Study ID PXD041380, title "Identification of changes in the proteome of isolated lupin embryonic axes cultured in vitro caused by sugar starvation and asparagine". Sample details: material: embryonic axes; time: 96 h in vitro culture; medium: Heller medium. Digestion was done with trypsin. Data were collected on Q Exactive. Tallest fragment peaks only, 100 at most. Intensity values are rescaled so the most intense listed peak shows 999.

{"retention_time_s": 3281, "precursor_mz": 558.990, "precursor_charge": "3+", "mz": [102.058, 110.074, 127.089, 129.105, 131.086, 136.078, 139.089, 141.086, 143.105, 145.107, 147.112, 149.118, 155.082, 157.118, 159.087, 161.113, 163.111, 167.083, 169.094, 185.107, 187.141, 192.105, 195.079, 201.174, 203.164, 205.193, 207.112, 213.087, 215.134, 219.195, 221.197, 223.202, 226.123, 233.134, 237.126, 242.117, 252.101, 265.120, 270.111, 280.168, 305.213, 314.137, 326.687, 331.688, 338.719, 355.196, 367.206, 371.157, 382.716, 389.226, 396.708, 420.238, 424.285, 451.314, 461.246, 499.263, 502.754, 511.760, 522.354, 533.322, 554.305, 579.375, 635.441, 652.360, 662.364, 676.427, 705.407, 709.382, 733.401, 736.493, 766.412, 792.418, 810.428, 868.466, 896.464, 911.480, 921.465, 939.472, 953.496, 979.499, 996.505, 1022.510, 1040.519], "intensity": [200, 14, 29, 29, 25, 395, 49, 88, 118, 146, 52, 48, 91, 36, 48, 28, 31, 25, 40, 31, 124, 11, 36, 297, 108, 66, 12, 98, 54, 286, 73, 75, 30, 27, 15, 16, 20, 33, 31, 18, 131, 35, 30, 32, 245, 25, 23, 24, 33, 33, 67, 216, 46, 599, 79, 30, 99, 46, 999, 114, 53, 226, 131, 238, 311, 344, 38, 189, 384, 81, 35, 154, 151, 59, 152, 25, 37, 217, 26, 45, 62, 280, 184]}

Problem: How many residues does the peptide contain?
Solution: 10 residues long.

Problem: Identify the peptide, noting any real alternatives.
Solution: [iTRAQ8plex]-FAEGTETIAK[iTRAQ8plex]
How sure: 99%

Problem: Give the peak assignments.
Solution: [(305.213, "whole tag"), (424.285, "a1"), (451.314, "y1"), (522.354, "y2"), (635.441, "y3"), (652.360, "b3"), (709.382, "b4"), (736.493, "y4"), (792.418, "b5-H2O"), (810.428, "b5"), (911.480, "a6"), (921.465, "b6-H2O"), (939.472, "b6"), (1022.510, "b7-H2O"), (1040.519, "b7")]

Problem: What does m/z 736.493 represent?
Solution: The ion observed at m/z 736.493 is y4. It represents the last 4 residues (TIAK), charge 1+.

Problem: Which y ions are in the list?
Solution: y1, y2, y3 and y4.

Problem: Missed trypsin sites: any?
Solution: Missed cleavages: none.

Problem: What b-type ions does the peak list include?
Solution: b3, b4, b5, b6 and b7.